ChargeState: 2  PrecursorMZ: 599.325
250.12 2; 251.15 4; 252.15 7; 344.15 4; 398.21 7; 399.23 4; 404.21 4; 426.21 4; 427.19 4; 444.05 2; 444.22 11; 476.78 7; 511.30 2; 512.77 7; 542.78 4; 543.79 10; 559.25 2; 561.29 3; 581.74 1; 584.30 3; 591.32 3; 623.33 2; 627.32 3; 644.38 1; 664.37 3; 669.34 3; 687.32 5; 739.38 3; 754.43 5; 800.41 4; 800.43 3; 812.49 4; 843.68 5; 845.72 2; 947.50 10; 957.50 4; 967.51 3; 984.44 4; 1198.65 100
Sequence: LHFIKDPDGR
Confidence: 99%
Other candidates: none
Monoisotopic mass: 1196.6302 Da
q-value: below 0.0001
Peak labels:
ion	m/z
y4+	444.22
y5+	559.25
y7+	800.43
y8+	947.50
y9++	542.78
b2+	251.15
b3+	398.21
b4+	511.30
b6+	754.43
y4-H2O+	426.21
y4-NH3+	427.19
y6-H2O+	669.34

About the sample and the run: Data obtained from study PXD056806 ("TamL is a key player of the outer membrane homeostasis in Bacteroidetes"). Biological source: Flavobacterium johnsoniae. The digest was prepared with trypsin. Spectra were acquired on timsTOF Pro.